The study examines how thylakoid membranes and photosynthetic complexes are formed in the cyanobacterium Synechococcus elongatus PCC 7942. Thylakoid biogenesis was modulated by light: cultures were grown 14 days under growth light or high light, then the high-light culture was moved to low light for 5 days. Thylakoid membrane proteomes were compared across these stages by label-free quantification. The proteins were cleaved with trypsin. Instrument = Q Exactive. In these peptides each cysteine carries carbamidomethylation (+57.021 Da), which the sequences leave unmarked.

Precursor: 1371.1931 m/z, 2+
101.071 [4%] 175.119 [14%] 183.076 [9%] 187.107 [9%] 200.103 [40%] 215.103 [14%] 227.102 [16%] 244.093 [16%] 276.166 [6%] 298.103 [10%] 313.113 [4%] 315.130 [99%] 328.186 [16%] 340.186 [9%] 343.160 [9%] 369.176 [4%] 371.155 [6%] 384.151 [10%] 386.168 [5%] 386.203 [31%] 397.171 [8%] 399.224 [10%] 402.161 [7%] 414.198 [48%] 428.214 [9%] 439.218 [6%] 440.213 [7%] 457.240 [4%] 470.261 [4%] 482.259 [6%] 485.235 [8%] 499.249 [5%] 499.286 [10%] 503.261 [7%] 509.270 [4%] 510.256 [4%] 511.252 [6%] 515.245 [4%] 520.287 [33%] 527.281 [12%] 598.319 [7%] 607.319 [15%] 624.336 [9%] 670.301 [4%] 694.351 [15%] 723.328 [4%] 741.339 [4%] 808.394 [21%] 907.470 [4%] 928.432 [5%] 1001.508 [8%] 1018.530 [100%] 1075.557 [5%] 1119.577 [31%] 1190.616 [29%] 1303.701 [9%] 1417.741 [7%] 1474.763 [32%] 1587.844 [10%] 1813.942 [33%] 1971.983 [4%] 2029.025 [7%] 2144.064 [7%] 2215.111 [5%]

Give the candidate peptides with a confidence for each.
AQDVIAN(deam)GGTPEIGNLATPINSSPFTR
Posterior probability: 99%

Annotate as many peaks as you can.
mz,ion
175.12,y1
276.17,y2
520.29,y4
607.32,y5
694.35,y6
808.39,y7
1018.53,y9
1119.58,y10
1190.62,y11
1303.70,y12
1417.74,y13
1474.76,y14
1587.84,y15
1813.94,y17
907.47,y17(2+)
2029.03,y20
2144.06,y21
2215.11,y22
200.10,b2
315.13,b3
414.20,b4
527.28,b5
598.32,b6
928.43,b10
503.26,y4-NH3
1001.51,y9-NH3
183.08,b2-NH3
298.10,b3-NH3
397.17,b4-NH3
509.27,b5-H2O
510.26,b5-NH3
386.20,a4
499.29,a5
187.11,internal-DV-CO
215.10,internal-DV
227.10,internal-PE
244.09,internal-QD
328.19,internal-DVI
340.19,internal-PEI
343.16,internal-QDV
386.17,internal-NSSP
399.22,internal-DVIA
499.25,internal-PINSS
511.25,internal-PEIGN
624.34,internal-PEIGNL
101.07,Q immonium

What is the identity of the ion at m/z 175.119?
m/z 175.119 represents y1, namely the last residue (R), charge 1+.

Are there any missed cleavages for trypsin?
There are none.

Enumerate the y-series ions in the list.
y1, y2, y4, y5, y6, y7, y9, y10, y11, y12, y13, y14, y15, y17, y20, y21 and y22.

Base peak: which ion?
Peak at m/z 1018.530, assigned y9: the last 9 residues (PINSSPFTR), charge 1+.